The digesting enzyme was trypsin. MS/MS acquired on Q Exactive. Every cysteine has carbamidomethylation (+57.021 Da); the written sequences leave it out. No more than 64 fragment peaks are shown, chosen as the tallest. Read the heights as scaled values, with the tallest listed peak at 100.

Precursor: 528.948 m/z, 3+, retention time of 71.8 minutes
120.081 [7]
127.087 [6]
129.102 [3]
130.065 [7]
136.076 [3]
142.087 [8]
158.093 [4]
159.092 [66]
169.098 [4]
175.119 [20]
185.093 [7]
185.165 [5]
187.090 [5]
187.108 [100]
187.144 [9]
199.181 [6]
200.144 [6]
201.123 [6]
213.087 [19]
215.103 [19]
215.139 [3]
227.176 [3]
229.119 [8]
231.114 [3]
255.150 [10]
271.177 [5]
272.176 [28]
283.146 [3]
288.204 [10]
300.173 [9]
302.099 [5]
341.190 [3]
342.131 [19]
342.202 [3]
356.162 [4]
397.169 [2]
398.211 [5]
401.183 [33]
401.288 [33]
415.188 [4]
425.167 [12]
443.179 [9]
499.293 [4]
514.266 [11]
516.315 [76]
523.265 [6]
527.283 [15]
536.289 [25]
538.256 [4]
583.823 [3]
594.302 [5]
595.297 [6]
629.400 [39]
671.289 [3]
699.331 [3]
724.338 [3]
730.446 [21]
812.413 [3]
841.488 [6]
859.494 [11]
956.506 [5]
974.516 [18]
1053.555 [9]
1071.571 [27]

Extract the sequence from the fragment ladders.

The neutral mass of the precursor (m/z 528.948, 3+) is 1583.822 Da.

The y series goes from the C-terminus, and its starting value is water plus a proton (19.018):
y1 175.119: +156.101 = R
y2 288.204: +113.085 = L/I
y3 401.288: +113.084 = L/I
y4 516.315: +115.027 = D
y5 629.400: +113.085 = L/I
y6 730.446: +101.046 = T
y7 859.494: +129.048 = E
y8 974.516: +115.022 = D
y9 1071.571: +97.055 = P
The whole peptide (MH+) lies 513.26 above the last y ion, matching residues left unassigned

Series: b; read from: N-terminus; start: a proton (1.007):
b2 215.103: +214.096 = a gap (could be D + V, in either order)
b3 401.183: +186.080 = W
b4 514.266: +113.083 = L/I

What the steps support is (214.096 Da)WLPDETLDLLR; they leave the rest open. L is written for L/I.

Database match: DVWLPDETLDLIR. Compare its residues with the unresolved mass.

214.096 = DV (calculated 214.095)
Its calculated mass is 1583.820 Da, and the precursor gives 1583.822.

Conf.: very high, 99%
Annotated peaks: a2 (187.108); y4 (516.315); Imm-W (159.092); y5 (629.400); y3 (401.288); b3 (401.183); int. WL-CO (272.176); y9 (1071.571); y9(2+) (536.289); y6 (730.446); y1 (175.119); int. PD (213.087); int. PDE (342.131); b2 (215.103); y8 (974.516); y9-H2O(2+) (527.283); y7 (859.494); b4 (514.266); y2 (288.204); int. WL (300.173); int. PDET (443.179); y9-H2O (1053.555); int. TL-CO (187.144); int. LD (229.119); int. PD-CO (185.093); int. LI-CO (199.181); int. LD-CO (201.123); y8-H2O (956.506); y2-NH3 (271.177); y4-NH3 (499.293); y1-NH3 (158.093); int. LI (227.176); y10-H2O(2+) (583.823); int. TL (215.139); int. PDETLD (671.289); int. LDL (342.202)